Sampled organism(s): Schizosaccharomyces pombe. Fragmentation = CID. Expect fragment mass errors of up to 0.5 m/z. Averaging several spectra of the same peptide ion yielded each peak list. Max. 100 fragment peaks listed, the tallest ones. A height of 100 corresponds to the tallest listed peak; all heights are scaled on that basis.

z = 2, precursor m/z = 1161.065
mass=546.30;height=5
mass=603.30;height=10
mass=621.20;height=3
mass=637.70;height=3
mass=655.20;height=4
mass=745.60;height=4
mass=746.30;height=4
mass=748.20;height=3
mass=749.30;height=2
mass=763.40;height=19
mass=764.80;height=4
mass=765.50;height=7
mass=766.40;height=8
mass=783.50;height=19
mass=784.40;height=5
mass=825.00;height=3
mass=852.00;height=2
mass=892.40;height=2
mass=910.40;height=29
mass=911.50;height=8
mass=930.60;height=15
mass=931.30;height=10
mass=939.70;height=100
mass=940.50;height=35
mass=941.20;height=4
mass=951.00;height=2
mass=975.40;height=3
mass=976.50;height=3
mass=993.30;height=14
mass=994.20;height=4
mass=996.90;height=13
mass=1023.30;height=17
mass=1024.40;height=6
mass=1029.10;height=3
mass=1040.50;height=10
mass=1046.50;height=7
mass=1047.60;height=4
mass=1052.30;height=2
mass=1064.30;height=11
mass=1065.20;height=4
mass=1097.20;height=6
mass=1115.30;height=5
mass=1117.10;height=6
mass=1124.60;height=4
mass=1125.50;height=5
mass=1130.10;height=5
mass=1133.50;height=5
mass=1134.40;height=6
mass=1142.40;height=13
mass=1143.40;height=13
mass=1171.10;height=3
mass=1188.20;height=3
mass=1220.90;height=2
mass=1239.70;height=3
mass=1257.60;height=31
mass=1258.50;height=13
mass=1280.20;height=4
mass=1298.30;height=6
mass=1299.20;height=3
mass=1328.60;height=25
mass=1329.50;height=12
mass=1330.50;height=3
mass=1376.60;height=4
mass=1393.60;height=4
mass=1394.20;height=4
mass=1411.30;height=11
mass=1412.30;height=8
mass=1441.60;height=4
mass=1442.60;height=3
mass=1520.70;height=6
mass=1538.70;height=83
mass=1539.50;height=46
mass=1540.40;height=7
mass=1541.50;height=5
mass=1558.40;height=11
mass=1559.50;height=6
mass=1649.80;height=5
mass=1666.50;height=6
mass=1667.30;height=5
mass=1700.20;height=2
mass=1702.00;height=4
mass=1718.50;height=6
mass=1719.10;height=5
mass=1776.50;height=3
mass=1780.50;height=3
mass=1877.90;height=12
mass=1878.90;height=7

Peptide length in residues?
Peptide length = 23 residues.

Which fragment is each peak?
546.30: y6; 603.30: y7; 763.40: y8; 910.40: y9; 1023.30: y10; 1257.60: y12; 1328.60: y13; 1441.60: y14; 1538.70: y15; 1877.90: y18; 939.70: y18²⁺; 996.90: y19²⁺; 1040.50: y20²⁺; 1097.20: y21²⁺; 1125.50: y22²⁺; 655.20: b7; 783.50: b8; 993.30: b10; 1064.30: b11; 746.30: y8-NH3; 892.40: y9-H2O; 1239.70: y12-H2O; 1520.70: y15-H2O; 1649.80: y16-NH3; 930.60: y18-H2O²⁺; 765.50: b8-H2O; 766.40: b8-NH3; 975.40: b10-H2O; 976.50: b10-NH3; 1046.50: b11-H2O; 1133.50: b12-H2O; 1134.40: b12-NH3; 1393.60: b14-H2O; 784.40: b8 isotope; 911.50: y9 isotope; 994.20: b10 isotope; 1024.40: y10 isotope; 1065.20: b11 isotope; 1258.50: y12 isotope; 1329.50: y13 isotope; 1442.60: y14 isotope; 1539.50: y15 isotope; 1878.90: y18 isotope

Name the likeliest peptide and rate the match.
AGLSDPNQPIASFLFC[Carbamidomethyl]GPSGTGK
ID confidence: 99%

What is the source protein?
Heat shock protein 104 (hsp104, O94641), residues 605 to 627.

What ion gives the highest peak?
m/z 939.70 is assigned as y18²⁺, that is, the last 18 residues (PNQPIASFLFCGPSGTGK), charge 2+.

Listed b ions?
b7, b8, b10 and b11.